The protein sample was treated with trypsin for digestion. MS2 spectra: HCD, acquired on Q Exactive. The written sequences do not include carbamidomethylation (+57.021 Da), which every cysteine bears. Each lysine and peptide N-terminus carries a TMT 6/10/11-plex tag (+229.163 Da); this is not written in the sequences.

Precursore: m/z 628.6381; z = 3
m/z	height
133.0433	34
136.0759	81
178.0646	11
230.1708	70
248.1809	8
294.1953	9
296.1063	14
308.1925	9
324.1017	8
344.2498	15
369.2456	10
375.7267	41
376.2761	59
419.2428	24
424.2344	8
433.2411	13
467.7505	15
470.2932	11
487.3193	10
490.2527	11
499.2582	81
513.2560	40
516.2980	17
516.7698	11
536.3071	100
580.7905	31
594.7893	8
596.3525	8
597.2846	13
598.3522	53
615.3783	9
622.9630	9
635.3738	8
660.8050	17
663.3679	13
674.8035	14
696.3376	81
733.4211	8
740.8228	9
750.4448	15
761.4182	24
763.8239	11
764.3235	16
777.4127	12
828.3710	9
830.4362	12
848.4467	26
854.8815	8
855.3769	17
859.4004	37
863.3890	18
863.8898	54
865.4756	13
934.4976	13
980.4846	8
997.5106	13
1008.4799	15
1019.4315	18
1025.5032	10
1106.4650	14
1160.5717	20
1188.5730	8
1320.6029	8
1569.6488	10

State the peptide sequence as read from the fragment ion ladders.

Precursor: m/z 628.6381; charge: 3+; neutral mass: 1882.892 Da.

y ions in order from the C-terminus, measured from water plus a proton (19.018):
y1 376.2761: +357.2583 = K(+229.16)
y2 536.3071: +160.0310 = C(+57.02)
y3 696.3376: +160.0305 = C(+57.02)
y4 859.4004: +163.0628 = Y
y5 1019.4315: +160.0311 = C(+57.02)
y6 1106.4650: +87.0335 = S
MH+ minus the last y ion: 777.43 = residues not identified by this step

b ions: N-terminus first, starting mass one proton (1.007):
b2 487.3193: +486.3120 = a mass that would fit R + T, after taking off the terminal +229.16
b3 615.3783: +128.0590 = Q
b5 865.4756: +250.0973 = a mass that would fit S + Y
b6 1025.5032: +160.0276 = C(+57.02)
b7 1188.5730: +163.0698 = Y
MH+ minus water minus the last b ion: 677.32 = residues not identified by this step

Across the two ladders, b 615.3783 to the complement of y 1106.4650: 163.06 = Y

Putting the steps together: [486.3120 Da]QYSCYCCK. This is not a full sequence.

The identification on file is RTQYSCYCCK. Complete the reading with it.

(tmt)-RT weighs 486.312, for the gap of 486.3120.
Whole peptide: calculated 1882.889 Da, measured 1882.892.

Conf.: near certain, 99%
Interpreted peaks:
y(2)	536.3071
immonium Y	136.0759
y(3)	696.3376
whole tag	230.1708
y(1)	376.2761
b(3)-NH3	598.3522
b(6)++	513.2560
y(4)	859.4004
immonium C(cam)	133.0433
b(5)-NH3	848.4467
b(4)-NH3	761.4182
a(7)	1160.5717
y(5)	1019.4315
b(6)-NH3	1008.4799
y(6)	1106.4650
internal CY-CO	296.1063
b(8)++	674.8035
a(6)	997.5106
b(5)++	433.2411
b(5)	865.4756
b(2)-NH3	470.2932
b(2)	487.3193
b(6)	1025.5032
y(9)-H2O++	740.8228
precursor-NH3+++	622.9630
b(3)	615.3783
b(3)++	308.1925
internal CY	324.1017
b(7)	1188.5730
b(7)++	594.7893
b(5)-H2O++	424.2344